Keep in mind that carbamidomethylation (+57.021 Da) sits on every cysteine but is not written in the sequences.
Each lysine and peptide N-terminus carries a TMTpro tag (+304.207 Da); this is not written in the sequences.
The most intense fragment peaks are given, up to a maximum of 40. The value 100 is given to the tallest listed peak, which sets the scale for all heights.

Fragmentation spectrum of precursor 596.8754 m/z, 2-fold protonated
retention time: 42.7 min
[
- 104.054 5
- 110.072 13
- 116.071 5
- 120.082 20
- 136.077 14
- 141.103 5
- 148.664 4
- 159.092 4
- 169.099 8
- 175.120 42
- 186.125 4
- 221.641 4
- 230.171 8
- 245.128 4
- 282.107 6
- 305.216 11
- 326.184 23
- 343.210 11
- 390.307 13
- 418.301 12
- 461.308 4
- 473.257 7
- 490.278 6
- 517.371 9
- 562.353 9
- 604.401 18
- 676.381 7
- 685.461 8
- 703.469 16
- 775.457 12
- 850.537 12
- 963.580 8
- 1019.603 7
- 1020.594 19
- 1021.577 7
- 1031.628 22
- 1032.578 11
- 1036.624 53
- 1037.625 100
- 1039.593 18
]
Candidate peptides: {"LVSVFPAR": 0.99}
Modifications: only the fixed ones
Theoretical neutral mass: 1191.7300 Da
Precursor mass error: +5.2 ppm
Backbone bonds with an ion: 6 of 7
From protein: Plexin-D1 (Plxnd1, Q3UH93)
Protein's organism: Mus musculus
Annotated peaks:
120.082	F immonium
175.120	y1
305.216	cleaved tag
326.184	y3-17
343.210	y3
390.307	a1
418.301	b1
473.257	y4-17
490.278	y4
517.371	b2
604.401	b3
676.381	y6
685.461	b4-18
703.469	b4
775.457	y7
850.537	b5

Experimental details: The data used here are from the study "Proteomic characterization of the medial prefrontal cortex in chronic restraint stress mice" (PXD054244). Sample origin: Mus musculus. Recorded for this sample: material: medial prefrontal cortex. Protease: trypsin. Spectrometer: Orbitrap Fusion Lumos.